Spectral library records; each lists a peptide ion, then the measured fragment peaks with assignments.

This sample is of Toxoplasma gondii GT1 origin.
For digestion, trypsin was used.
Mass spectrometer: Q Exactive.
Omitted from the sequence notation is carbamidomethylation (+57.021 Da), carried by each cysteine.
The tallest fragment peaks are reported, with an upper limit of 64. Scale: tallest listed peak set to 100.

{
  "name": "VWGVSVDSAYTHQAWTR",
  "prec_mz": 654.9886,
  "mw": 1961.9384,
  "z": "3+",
  "mz_values": [136.076, 157.097, 159.092, 159.112, 170.060, 175.119, 181.098, 187.086, 187.107, 198.123, 213.137, 226.119, 227.082, 244.107, 244.132, 258.160, 259.139, 260.088, 276.167, 286.155, 297.192, 302.134, 304.288, 325.187, 343.176, 399.702, 442.191, 450.225, 462.246, 531.762, 533.285, 567.280, 610.792, 637.809, 644.316, 646.332, 659.301, 661.342, 665.363, 668.306, 717.842, 752.355, 757.396, 761.358, 780.399, 798.402, 810.887, 830.399, 839.399, 863.438, 899.447, 932.458, 1005.515, 1024.507, 1033.510, 1062.511, 1095.549, 1133.552, 1220.580, 1249.611, 1335.605, 1434.689, 1521.717, 1522.702],
  "intensity_values": [21, 11, 52, 33, 12, 34, 9, 62, 17, 9, 9, 47, 10, 17, 22, 81, 12, 10, 87, 59, 8, 22, 21, 9, 48, 17, 11, 12, 24, 16, 42, 8, 44, 21, 91, 9, 8, 48, 62, 44, 23, 16, 18, 69, 8, 84, 11, 16, 69, 16, 95, 10, 16, 35, 43, 100, 14, 41, 51, 8, 84, 11, 14, 13],
  "ion": ["Imm-Y", "int(GV)", "Imm-W", "int(VS-28)", "", "y1", "", "", "int(VS)", "", "", "", "", "int(WG)", "", "a2", "y2-17", "", "y2", "b2", "", "int(SVD)", "", "", "b3", "y6(2+)", "", "y7(2+)", "y3", "y8(2+)", "y4", "y9(2+)", "y10(2+)", "", "y5-17", "", "y11-18(2+)", "y5", "", "y11(2+)", "y12(2+)", "y13-18(2+)", "", "y13(2+)", "y6-18", "y6", "y14(2+)", "b8", "y15(2+)", "", "y7", "", "", "", "", "y8", "", "y9", "y10", "", "y11", "y12", "y13", ""]
}
Estimated confidence: confident

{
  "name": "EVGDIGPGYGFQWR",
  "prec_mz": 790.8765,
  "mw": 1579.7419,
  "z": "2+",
  "mz_values": [118.607, 120.081, 155.081, 173.056, 175.118, 183.112, 201.123, 211.107, 217.097, 229.116, 240.132, 268.128, 272.123, 286.139, 288.133, 304.279, 309.155, 316.164, 335.148, 337.151, 347.171, 355.160, 357.214, 361.198, 375.166, 383.155, 393.175, 401.167, 415.180, 456.223, 468.244, 473.244, 474.235, 486.255, 489.258, 492.242, 505.743, 534.252, 586.330, 587.324, 636.320, 656.796, 693.343, 699.415, 814.437, 827.468, 856.407, 871.460, 913.428, 940.557, 984.545, 1010.481, 1029.480, 1049.497, 1050.480, 1067.501, 1067.765, 1083.608, 1100.505, 1170.639, 1180.580, 1295.591, 1312.599, 1352.626],
  "intensity_values": [5, 20, 4, 4, 9, 12, 23, 15, 3, 7, 8, 4, 5, 5, 4, 7, 4, 3, 6, 14, 5, 7, 4, 5, 12, 30, 3, 10, 4, 5, 3, 10, 7, 4, 5, 3, 10, 4, 9, 4, 5, 3, 27, 10, 6, 7, 9, 40, 10, 6, 32, 57, 4, 4, 6, 100, 3, 5, 4, 7, 19, 4, 7, 14],
  "ion": ["", "Imm-F", "int(GP)", "int(GD)", "y1", "", "a2", "b2-18", "", "b2", "", "b3-18", "int(VGD)", "b3", "", "", "", "", "", "", "", "", "", "y2", "int(GPGY)", "b4-18", "", "b4", "", "", "", "", "", "", "y3", "", "y8(2+)", "y9(2+)", "", "", "y4", "", "y5", "", "", "", "y6", "", "y7", "", "", "y8", "", "", "y9-17", "y9", "", "", "", "", "y10", "y11", "", "y12"]
}
Estimated confidence: confident

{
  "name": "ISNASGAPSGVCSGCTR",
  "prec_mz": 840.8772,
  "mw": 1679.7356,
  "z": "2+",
  "mz_values": [120.046, 129.102, 138.055, 158.093, 175.119, 186.088, 201.122, 202.082, 204.085, 210.043, 210.068, 216.098, 272.170, 273.119, 276.166, 287.135, 297.157, 301.186, 304.275, 315.166, 341.182, 342.139, 358.208, 382.134, 384.149, 386.203, 399.159, 401.175, 435.157, 443.188, 453.173, 455.225, 470.199, 471.182, 488.210, 493.222, 513.230, 540.726, 556.268, 566.255, 580.247, 583.285, 584.271, 601.293, 646.805, 739.906, 740.278, 748.904, 788.892, 818.867, 823.353, 831.385, 831.864, 843.377, 896.368, 983.398, 1062.441, 1063.431, 1080.456, 1080.675, 1151.493, 1208.514, 1295.550, 1366.566],
  "intensity_values": [4, 3, 2, 3, 3, 3, 2, 2, 2, 9, 4, 2, 2, 5, 2, 2, 2, 2, 3, 5, 2, 2, 2, 2, 2, 4, 2, 2, 2, 2, 8, 2, 5, 9, 4, 3, 2, 8, 4, 4, 3, 3, 6, 5, 2, 11, 9, 2, 3, 6, 2, 3, 9, 3, 7, 4, 2, 4, 100, 2, 6, 20, 20, 4],
  "ion": ["", "", "", "y1-17", "y1", "int(NA)", "b2", "int(SN)", "", "", "", "int(ASG)", "", "int(SNA)", "y2", "int(ASGA)", "b3-18", "", "", "b3", "int(PSGV)", "", "a4", "", "", "b4", "", "", "", "", "", "b5-18", "", "", "", "y4", "b6-17", "y10(2+)", "", "", "y5", "b7-18", "b7-17", "b7", "", "", "y6", "", "", "", "", "", "prec-18(2+)", "", "y8", "y9", "y10-18", "y10-17", "y10", "", "y11", "y12", "y13", "y14"]
}
Estimated confidence: confident